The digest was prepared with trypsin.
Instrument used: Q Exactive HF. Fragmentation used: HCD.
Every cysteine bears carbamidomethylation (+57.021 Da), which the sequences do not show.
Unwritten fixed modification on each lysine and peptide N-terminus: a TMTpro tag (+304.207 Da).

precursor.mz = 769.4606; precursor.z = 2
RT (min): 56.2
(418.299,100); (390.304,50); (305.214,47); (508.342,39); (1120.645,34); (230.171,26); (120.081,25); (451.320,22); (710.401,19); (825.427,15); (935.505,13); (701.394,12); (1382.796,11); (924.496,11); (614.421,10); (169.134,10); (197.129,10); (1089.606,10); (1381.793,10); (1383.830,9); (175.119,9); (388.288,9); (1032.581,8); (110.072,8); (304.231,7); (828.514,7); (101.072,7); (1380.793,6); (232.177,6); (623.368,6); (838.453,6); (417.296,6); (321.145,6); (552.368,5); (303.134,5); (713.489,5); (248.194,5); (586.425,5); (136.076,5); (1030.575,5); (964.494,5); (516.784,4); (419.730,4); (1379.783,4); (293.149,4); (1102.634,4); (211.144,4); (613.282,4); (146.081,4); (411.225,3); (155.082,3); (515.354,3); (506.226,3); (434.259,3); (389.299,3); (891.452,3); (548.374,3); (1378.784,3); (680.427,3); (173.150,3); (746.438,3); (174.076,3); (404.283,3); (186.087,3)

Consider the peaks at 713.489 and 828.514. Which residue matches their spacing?
The gap comes to 115.025. The residue that fits is aspartate (D), residue mass 115.027.

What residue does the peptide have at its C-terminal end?
The residue is lysine (K).

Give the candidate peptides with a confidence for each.
LPVVDSDGK [almost certain, 99%]

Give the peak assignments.
169.134 → internal PV-CO
197.129 → internal PV
305.214 → cleaved tag
390.304 → a1
411.225 → internal PVVD
418.299 → b1
451.320 → y1
508.342 → y2
515.354 → b2
586.425 → a3
613.282 → internal PVVDSD
614.421 → b3
623.368 → y3
710.401 → y4
713.489 → b4
825.427 → y5
828.514 → b5
924.496 → y6
1030.575 → b7